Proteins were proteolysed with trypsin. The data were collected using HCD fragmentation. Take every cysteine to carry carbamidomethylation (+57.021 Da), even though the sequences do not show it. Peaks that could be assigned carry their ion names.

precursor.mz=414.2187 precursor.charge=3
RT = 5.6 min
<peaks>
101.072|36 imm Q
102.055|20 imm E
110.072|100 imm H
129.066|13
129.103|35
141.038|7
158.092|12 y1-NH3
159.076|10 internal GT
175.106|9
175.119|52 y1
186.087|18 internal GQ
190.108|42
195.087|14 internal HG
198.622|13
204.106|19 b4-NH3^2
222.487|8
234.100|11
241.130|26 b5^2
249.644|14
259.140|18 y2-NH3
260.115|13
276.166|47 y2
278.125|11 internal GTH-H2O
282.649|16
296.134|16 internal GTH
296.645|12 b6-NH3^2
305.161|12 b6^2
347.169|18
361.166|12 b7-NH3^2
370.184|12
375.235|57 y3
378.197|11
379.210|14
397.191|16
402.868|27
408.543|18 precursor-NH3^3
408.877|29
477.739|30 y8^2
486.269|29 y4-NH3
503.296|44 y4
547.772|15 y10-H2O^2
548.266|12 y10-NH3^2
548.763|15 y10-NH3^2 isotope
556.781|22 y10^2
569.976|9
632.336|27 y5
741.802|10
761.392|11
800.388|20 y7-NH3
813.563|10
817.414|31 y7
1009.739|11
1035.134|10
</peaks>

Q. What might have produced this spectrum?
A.
- KGTHGQEQVTR: very strong